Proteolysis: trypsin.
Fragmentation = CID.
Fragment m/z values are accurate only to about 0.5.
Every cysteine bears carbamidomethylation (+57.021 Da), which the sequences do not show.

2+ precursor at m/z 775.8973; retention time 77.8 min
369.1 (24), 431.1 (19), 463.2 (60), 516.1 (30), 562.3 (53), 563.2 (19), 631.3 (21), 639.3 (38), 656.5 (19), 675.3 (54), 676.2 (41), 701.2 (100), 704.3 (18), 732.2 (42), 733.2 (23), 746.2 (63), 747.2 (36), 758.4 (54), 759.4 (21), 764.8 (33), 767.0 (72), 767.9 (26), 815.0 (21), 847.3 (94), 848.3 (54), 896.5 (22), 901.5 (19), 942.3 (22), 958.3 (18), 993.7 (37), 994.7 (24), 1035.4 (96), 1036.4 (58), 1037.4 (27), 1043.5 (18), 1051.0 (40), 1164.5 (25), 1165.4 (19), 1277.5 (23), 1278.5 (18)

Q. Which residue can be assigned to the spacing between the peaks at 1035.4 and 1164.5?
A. Spacing 129.1 -> glutamate (E), residue mass 129.0.

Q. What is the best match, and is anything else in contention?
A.
1. WSLEGMTALVTGGTK, 99%

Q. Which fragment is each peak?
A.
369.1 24 b3-H2O
431.1 19 ?
463.2 60 y5
516.1 30 b4
562.3 53 y6
563.2 19 y6 isotope
631.3 21 ?
639.3 38 y13++
656.5 19 ?
675.3 54 y7
676.2 41 ?
701.2 100 ?
704.3 18 b6
732.2 42 ?
733.2 23 ?
746.2 63 y8
747.2 36 y8 isotope
758.4 54 ?
759.4 21 ?
764.8 33 ?
767.0 72 parent-H2O++
767.9 26 ?
815.0 21 ?
847.3 94 y9
848.3 54 y9 isotope
896.5 22 ?
901.5 19 ?
942.3 22 ?
958.3 18 ?
993.7 37 ?
994.7 24 ?
1035.4 96 y11
1036.4 58 y11 isotope
1037.4 27 ?
1043.5 18 ?
1051.0 40 ?
1164.5 25 y12
1165.4 19 y12 isotope
1277.5 23 y13
1278.5 18 y13 isotope

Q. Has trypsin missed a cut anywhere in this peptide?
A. There are none.

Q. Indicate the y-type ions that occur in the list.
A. y5, y6, y7, y8, y9, y11, y12 and y13.

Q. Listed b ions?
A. b4 and b6.